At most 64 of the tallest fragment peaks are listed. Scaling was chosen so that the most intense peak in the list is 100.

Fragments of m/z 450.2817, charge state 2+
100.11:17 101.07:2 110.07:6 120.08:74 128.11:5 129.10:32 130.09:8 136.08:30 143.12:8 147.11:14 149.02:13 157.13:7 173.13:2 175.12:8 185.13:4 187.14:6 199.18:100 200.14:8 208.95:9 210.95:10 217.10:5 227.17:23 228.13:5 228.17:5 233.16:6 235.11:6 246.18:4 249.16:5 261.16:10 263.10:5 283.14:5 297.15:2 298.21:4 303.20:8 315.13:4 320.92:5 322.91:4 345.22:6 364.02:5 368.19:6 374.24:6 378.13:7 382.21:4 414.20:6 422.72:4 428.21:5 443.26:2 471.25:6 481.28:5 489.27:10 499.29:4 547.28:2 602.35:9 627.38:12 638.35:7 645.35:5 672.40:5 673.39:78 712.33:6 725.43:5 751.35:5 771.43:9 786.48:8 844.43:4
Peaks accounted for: 129.10 -> y1-H2O, 130.09 -> y1-NH3, 147.11 -> y1, 199.18 -> a2, 227.17 -> b2, 228.13 -> AGV internal, 228.17 -> y2-H2O, 246.18 -> y2, 298.21 -> b3, 303.20 -> y3, 374.24 -> y4, 471.25 -> y5-H2O, 489.27 -> y5, 602.35 -> y6, 673.39 -> y7, 786.48 -> y8
Best hit: LIAIS(+27.99)AGVK (90%)
Modified residues: formylation on S5 | Calculated mass: 898.5488 Da | Precursor error: +0.1 ppm | Intensity explained: 46% | Backbone bonds with an ion: 8 of 8 | Protein match: Cytochrome c oxidase subunit 3 (cox3, O21049) | Position in protein: 266-274 | Observed mass: 898.549 Da | Stretches of unproven order: none

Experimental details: Species in the dataset: Dictyostelium discoideum and Salmonella enterica subsp. enterica serovar Typhimurium str. 14028S. Sample conditions: fraction: gel slice 1. For digestion, trypsin was used. The spectra come from Q Exactive, and fragmentation was by HCD.